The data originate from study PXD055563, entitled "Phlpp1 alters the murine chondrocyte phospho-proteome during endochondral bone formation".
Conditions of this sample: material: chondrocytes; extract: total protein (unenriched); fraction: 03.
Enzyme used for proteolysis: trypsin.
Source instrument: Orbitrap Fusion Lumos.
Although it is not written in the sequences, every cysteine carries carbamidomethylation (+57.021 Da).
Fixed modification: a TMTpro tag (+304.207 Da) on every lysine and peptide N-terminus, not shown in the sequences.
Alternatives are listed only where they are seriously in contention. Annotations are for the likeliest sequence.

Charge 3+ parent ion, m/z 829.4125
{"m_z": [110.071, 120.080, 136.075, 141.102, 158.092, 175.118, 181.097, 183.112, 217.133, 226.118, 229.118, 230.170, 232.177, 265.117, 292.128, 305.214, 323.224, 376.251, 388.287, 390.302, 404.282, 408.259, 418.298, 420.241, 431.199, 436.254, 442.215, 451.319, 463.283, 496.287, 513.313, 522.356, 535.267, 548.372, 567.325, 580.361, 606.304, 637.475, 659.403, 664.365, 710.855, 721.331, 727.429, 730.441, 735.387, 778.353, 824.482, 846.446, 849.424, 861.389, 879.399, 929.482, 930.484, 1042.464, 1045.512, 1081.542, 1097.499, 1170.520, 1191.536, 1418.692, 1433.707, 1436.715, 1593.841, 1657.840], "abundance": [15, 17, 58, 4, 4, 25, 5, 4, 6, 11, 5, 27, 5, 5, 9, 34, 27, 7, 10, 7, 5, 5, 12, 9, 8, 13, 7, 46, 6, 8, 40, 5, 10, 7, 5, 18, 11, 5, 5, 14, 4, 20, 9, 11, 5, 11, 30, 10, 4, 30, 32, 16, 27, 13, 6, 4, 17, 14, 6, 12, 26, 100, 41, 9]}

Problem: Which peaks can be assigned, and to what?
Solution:
- 120.080: immonium F
- 136.075: immonium Y
- 305.214: tag ion
- 420.241: b1
- 451.319: y1
- 535.267: b2
- 580.361: y2
- 606.304: b3
- 721.331: b4
- 727.429: y3
- 778.353: b5
- 824.482: y4
- 861.389: b6-H2O
- 879.399: b6
- 1042.464: b7
- 1170.520: b8

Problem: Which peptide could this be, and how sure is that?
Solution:
1) DN[Deamidated]ADGTYQVEYTPFEK (0.99)

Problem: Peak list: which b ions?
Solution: b1, b2, b3, b4, b5, b6, b7 and b8.

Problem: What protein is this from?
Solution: Filamin-B (Flnb, Q80X90), residues 1284 to 1299.